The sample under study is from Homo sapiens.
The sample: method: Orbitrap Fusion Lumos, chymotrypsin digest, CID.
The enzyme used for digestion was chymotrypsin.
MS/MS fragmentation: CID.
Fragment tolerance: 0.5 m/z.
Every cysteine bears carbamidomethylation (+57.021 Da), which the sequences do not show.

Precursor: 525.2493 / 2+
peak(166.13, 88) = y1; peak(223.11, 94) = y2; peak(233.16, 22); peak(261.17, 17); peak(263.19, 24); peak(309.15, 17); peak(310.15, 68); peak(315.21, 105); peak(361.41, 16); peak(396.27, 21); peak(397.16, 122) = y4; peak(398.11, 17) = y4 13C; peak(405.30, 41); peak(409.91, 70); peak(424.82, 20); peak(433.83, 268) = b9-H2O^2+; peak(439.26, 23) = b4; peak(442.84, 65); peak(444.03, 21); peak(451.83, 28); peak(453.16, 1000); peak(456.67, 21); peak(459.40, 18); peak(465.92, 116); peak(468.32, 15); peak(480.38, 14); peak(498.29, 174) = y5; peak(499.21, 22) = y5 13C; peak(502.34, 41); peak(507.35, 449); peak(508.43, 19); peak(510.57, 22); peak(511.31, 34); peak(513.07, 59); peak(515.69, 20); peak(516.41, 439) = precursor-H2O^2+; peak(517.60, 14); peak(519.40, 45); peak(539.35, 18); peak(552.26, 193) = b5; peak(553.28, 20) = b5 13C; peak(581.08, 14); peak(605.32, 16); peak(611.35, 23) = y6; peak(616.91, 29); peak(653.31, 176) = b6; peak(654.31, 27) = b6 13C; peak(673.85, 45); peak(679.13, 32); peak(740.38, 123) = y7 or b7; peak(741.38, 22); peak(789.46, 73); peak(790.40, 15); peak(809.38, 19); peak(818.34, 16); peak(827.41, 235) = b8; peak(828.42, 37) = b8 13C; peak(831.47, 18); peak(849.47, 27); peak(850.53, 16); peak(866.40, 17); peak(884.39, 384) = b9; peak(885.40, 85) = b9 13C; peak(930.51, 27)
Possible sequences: {"HATEITSSGF": "very high"}
Monoisotopic mass: 1048.4825 Da
Share of listed intensity explained: 47%
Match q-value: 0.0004
Source protein: von Willebrand factor A domain-containing protein 1 (VWA1, Q6PCB0)
Species: Homo sapiens
Observed mass: 1048.484 Da
Order taken from the database: H1-E4